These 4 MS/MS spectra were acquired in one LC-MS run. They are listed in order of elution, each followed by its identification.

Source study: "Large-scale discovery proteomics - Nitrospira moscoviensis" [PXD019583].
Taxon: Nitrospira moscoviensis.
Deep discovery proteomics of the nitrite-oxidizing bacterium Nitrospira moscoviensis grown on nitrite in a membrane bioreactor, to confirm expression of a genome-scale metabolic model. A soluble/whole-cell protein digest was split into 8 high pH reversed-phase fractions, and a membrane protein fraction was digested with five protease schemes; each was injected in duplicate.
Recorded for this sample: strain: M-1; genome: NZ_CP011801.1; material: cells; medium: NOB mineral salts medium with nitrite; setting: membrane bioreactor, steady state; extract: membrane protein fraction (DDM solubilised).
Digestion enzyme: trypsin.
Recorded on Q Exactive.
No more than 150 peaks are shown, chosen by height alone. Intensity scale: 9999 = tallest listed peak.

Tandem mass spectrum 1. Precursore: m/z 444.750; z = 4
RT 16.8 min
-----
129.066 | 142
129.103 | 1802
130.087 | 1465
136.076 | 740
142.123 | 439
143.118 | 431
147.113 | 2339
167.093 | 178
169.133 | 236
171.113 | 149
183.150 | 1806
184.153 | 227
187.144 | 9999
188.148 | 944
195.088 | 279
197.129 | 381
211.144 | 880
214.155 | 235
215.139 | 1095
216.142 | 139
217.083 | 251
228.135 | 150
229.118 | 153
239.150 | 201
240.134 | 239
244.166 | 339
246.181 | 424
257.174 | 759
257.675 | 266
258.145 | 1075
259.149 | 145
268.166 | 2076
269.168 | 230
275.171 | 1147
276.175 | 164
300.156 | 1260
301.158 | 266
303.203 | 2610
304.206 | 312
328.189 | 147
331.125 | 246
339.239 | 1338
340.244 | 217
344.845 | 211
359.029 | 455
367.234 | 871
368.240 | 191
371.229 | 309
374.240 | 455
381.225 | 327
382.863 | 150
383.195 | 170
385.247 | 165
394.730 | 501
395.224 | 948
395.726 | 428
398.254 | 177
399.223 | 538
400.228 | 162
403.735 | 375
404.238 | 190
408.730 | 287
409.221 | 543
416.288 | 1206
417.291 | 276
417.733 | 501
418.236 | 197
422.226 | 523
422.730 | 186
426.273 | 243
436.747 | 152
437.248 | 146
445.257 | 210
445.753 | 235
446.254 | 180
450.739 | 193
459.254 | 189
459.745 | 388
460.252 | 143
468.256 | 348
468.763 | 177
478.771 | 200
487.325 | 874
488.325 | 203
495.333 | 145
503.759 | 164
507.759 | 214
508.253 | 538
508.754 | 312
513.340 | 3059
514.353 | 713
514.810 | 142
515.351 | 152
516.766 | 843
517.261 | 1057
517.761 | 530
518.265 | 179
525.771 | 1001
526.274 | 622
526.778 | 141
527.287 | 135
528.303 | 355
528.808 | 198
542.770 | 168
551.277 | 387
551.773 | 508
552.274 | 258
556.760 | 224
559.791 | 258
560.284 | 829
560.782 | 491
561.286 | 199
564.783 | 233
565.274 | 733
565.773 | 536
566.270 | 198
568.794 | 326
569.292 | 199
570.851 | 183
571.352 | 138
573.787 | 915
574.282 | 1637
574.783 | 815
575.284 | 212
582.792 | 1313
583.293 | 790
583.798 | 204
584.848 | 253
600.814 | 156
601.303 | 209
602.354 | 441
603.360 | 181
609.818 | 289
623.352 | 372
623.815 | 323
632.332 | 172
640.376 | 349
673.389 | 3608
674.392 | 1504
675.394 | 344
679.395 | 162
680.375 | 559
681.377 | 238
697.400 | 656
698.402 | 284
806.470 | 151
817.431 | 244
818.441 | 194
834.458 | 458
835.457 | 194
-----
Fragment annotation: 147.113 is y1 +K; 246.181 is y2 +V; 303.203 is y3 +G; 416.288 is y4 +I; 513.340 is y5 +P; 257.174 is y5++; 398.254 is b3 +QIR; 640.376 is b5 +IE; 697.400 is b6 +G; 834.458 is b7 +H; 417.733 is b7++; 468.256 is b8++ +T; 525.771 is b9++ +D; 582.792 is b10++ +N; 632.332 is b11++ +V; 129.103 is y1-H2O; 130.087 is y1-NH3; 381.225 is b3-NH3; 623.352 is b5-NH3; 679.395 is b6-H2O; 680.375 is b6-NH3; 817.431 is b7-NH3; 408.730 is b7-H2O++; 409.221 is b7-NH3++; 459.254 is b8-H2O++; 459.745 is b8-NH3++; 516.766 is b9-H2O++; 517.261 is b9-NH3++; 573.787 is b10-H2O++; 574.282 is b10-NH3++; 623.815 is b11-NH3++; 214.155 is a2; 268.166 is internal-PIG; 300.156 is internal-IEG; 331.125 is internal-TDN; 367.234 is internal-VPIG; 257.675 is y5++ 13C; 269.168 is internal-PIG 13C; 301.158 is internal-IEG 13C; 304.206 is y3 13C; 368.240 is internal-VPIG 13C; 417.291 is y4 13C; 418.236 is b7++ 13C; 517.761 is b9-NH3++ 13C; 518.265 is b9-NH3++ 13C2; 526.274 is b9++ 13C; 526.778 is b9++ 13C2; 574.783 is b10-NH3++ 13C; 575.284 is b10-NH3++ 13C2; 583.293 is b10++ 13C; 583.798 is b10++ 13C2; 681.377 is b6-NH3 13C; 698.402 is b6 13C; 818.441 is b7-NH3 13C; 835.457 is b7 13C
Peptide matches:
  QIRIEGHTDNVPIGVK (0.99)
Modified residues: none | Protein's organism: Nitrospira moscoviensis | Order not shown by the fragments: Q1-R3, I4-E5

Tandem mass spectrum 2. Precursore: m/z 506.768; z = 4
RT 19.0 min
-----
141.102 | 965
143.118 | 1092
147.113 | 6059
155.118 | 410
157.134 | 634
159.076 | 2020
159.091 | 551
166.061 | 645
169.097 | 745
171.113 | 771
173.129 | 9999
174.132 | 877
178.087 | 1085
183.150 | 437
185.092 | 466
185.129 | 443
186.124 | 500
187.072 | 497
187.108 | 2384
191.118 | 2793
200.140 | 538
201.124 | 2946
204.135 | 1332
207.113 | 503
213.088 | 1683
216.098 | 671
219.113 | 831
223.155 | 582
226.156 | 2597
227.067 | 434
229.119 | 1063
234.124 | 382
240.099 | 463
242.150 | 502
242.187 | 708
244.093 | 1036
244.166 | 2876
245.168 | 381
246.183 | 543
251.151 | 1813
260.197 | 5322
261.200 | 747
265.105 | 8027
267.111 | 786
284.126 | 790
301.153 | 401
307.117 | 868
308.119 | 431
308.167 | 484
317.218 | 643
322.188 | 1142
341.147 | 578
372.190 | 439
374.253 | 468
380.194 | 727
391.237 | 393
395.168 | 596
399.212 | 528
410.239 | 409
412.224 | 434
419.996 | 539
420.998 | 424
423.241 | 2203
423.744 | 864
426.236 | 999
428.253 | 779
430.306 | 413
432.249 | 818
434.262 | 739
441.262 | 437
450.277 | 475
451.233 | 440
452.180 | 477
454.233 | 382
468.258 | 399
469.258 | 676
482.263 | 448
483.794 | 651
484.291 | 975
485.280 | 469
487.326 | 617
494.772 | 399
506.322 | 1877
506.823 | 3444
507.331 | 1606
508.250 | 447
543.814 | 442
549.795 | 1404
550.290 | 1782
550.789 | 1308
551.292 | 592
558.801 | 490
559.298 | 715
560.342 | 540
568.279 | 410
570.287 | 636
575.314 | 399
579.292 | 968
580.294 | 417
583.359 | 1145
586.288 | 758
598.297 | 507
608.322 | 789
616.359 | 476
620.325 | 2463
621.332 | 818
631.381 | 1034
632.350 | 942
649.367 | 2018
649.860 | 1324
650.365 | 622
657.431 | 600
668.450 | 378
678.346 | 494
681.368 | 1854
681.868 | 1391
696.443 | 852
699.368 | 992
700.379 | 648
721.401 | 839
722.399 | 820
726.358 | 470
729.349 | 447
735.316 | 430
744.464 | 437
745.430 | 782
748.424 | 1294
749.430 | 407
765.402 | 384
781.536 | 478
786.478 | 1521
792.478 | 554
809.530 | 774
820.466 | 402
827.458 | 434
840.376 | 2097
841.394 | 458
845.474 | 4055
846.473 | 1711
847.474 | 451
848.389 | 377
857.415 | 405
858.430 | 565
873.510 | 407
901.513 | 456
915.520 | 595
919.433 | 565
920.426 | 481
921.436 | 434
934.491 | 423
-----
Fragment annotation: 147.113 is y1 +K; 260.197 is y2 +L; 434.262 is y4 +SS; 620.325 is y6 +GE; 748.424 is y7 +K; 845.474 is y8 +P; 423.241 is y8++; 543.814 is y11++ +AGL; 219.113 is b2 +FA; 469.258 is b4 +LH; 598.297 is b5 +E; 726.358 is b6 +Q; 242.187 is y2-H2O; 827.458 is y8-H2O; 191.118 is a2; 441.262 is a4; 242.150 is internal-AGL; 244.093 is internal-DAG; 284.126 is internal-PDA; 322.188 is internal-ALH; 341.147 is internal-QPD; 380.194 is internal-LHE; 395.168 is internal-HEQ; 451.233 is internal-ALHE; 454.233 is internal-PDAGL; 508.250 is internal-LHEQ; 586.288 is internal-PKGESS; 261.200 is y2 13C; 423.744 is y8++ 13C; 621.332 is y6 13C; 749.430 is y7 13C; 846.473 is y8 13C; 847.474 is y8 13C2
Peptide matches:
  FALHEQPDAGLPKGESSLK (0.99)
Modified residues: none | Protein's organism: Nitrospira moscoviensis | Order not shown by the fragments: F1-A2, L3-H4, P7-D8, A9-L11, G14-E15

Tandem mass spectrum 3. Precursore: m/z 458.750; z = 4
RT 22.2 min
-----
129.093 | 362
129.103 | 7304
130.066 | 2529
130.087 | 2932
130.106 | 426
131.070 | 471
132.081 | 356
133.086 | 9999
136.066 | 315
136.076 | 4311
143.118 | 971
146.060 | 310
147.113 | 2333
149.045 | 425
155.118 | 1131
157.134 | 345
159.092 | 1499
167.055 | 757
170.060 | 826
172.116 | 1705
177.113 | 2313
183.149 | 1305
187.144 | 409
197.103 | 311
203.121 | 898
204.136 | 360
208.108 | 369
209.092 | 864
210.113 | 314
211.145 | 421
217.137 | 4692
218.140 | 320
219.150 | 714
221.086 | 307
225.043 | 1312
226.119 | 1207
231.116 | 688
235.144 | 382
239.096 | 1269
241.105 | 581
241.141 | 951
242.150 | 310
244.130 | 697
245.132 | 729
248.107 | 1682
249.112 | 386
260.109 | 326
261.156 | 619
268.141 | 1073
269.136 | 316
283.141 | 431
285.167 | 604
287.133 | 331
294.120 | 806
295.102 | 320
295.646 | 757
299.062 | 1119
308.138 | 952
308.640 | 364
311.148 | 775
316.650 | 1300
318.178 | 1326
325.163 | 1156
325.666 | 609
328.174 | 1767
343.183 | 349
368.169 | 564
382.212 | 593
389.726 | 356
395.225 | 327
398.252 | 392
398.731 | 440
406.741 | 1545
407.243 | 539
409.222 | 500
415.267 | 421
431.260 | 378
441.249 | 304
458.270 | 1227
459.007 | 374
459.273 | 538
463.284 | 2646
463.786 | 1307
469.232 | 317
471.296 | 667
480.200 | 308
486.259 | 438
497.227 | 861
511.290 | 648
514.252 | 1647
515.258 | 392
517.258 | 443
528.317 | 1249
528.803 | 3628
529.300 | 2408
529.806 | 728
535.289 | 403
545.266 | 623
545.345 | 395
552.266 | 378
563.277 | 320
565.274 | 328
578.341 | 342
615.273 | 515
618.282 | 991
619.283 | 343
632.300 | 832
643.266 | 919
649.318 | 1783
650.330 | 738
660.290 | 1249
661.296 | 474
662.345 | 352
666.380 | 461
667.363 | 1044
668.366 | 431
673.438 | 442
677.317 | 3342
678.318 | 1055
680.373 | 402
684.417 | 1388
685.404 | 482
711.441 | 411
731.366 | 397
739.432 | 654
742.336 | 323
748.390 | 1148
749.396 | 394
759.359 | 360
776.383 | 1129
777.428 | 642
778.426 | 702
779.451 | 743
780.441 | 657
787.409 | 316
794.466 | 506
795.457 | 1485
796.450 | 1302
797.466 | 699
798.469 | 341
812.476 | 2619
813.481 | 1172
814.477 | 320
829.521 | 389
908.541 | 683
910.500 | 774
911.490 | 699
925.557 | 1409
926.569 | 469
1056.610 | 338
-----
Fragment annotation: 147.113 is y1 +K; 261.156 is y2 +N; 318.178 is y3 +G; 431.260 is y4 +L; 528.317 is y5 +P; 684.417 is y6 +R; 812.476 is y7 +Q; 406.741 is y7++; 925.557 is y8 +I; 463.284 is y8++; 1056.610 is y9 +M; 528.803 is y9++; 578.341 is y10++ +V; 328.174 is b3 +NGR; 514.252 is b4 +W; 677.317 is b5 +Y; 776.383 is b6 +V; 129.103 is y1-H2O; 130.087 is y1-NH3; 244.130 is y2-NH3; 511.290 is y5-NH3; 908.541 is y8-NH3; 311.148 is b3-NH3; 497.227 is b4-NH3; 660.290 is b5-NH3; 759.359 is b6-NH3; 486.259 is a4; 649.318 is a5; 748.390 is a6; 382.212 is internal-PLGN; 398.252 is internal-IQR; 563.277 is internal-GRWY; 136.076 is immonium Y; 159.092 is immonium W; 130.106 is y1-H2O 13C; 407.243 is y7++ 13C; 463.786 is y8++ 13C; 515.258 is b4 13C; 529.300 is y9++ 13C; 529.806 is y9++ 13C2; 661.296 is b5-NH3 13C; 678.318 is b5 13C; 749.396 is a6 13C; 813.481 is y7 13C; 814.477 is y7 13C2
Peptide matches:
  NGRWYVMIQRPLGNK (0.99)
Modified residues: none | Protein's organism: Nitrospira moscoviensis | Order not shown by the fragments: N1-R3

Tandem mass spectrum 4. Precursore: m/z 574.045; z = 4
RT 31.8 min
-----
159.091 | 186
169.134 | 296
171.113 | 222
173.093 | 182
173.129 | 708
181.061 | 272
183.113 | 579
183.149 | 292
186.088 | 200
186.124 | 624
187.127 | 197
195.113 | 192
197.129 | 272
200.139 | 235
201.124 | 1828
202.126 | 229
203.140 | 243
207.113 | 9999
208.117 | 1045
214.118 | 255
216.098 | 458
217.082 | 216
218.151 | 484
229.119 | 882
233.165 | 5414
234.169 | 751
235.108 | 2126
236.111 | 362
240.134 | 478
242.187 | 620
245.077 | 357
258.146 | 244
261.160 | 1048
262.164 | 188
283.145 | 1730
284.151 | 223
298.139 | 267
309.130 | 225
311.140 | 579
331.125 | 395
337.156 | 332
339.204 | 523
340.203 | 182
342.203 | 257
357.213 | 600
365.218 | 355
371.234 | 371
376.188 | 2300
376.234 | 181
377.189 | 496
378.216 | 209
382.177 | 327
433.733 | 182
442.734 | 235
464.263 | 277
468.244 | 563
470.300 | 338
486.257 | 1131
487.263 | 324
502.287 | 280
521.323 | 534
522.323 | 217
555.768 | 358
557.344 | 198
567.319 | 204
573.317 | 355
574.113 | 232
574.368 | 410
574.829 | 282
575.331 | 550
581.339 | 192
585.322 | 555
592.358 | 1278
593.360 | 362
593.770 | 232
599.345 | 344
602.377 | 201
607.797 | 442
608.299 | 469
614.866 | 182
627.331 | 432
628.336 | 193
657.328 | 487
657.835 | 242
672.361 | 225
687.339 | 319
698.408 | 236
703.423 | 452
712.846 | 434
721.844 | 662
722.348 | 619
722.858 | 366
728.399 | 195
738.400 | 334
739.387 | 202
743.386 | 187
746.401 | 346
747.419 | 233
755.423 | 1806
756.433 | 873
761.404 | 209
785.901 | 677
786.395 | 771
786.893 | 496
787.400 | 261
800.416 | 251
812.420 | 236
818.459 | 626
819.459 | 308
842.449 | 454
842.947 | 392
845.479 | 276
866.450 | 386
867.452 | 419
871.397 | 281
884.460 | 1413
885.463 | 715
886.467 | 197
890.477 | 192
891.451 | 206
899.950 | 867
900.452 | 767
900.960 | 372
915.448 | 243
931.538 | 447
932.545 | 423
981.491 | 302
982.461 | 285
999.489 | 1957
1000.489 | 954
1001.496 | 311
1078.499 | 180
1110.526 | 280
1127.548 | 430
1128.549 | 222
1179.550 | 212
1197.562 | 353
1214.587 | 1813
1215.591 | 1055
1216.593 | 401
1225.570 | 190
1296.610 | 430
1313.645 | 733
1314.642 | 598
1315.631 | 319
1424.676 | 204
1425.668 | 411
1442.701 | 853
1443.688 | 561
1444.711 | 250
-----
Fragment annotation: 218.151 is y2 +AK; 365.218 is y3 +F; 183.113 is y3++; 521.323 is y4 +R; 261.160 is y4++; 592.358 is y5 +A; 755.423 is y6 +Y; 378.216 is y6++; 884.460 is y7 +E; 442.734 is y7++; 999.489 is y8 +D; 1127.548 is y9 +Q; 1214.587 is y10 +S; 607.797 is y10++; 1313.645 is y11 +V; 657.328 is y11++; 1442.701 is y12 +E; 721.844 is y12++; 785.901 is y13++ +K; 842.449 is y14++ +L; 899.950 is y15++ +D; 235.108 is b2 +AY; 382.177 is b3 +F; 200.139 is y2-H2O; 201.124 is y2-NH3; 738.400 is y6-NH3; 866.450 is y7-H2O; 867.452 is y7-NH3; 433.733 is y7-H2O++; 981.491 is y8-H2O; 982.461 is y8-NH3; 1110.526 is y9-NH3; 555.768 is y9-NH3++; 1197.562 is y10-NH3; 1296.610 is y11-NH3; 1424.676 is y12-H2O; 1425.668 is y12-NH3; 712.846 is y12-H2O++; 891.451 is y15-NH3++; 207.113 is a2; 216.098 is internal-SQ; 217.082 is internal-DE-CO; 229.119 is internal-ID; 240.134 is internal-KE-H2O; 242.187 is internal-LK; 245.077 is internal-DE; 258.146 is internal-KE; 283.145 is internal-YF-CO; 311.140 is internal-YF; 331.125 is internal-SQD; 342.203 is internal-IDL; 357.213 is internal-DLK; 376.188 is internal-FID; 470.300 is internal-IDLK; 486.257 is internal-DLKE; 202.126 is y2-NH3 13C; 208.117 is a2 13C; 236.111 is b2 13C; 284.151 is internal-YF-CO 13C; 377.189 is internal-FID 13C; 487.263 is internal-DLKE 13C; 522.323 is y4 13C; 593.360 is y5 13C; 608.299 is y10++ 13C; 657.835 is y11++ 13C; 722.348 is y12++ 13C; 756.433 is y6 13C; 842.947 is y14++ 13C; 885.463 is y7 13C; 886.467 is y7 13C2; 900.452 is y15++ 13C; 900.960 is y15++ 13C2; 1000.489 is y8 13C; 1001.496 is y8 13C2; 1128.549 is y9 13C; 1215.591 is y10 13C; 1216.593 is y10 13C2; 1314.642 is y11 13C
Peptide matches:
  AYFIDLKEVSQDEYARFAK (0.99)
Modified residues: none | Protein's organism: Nitrospira moscoviensis | Order not shown by the fragments: A1-Y2, A18-K19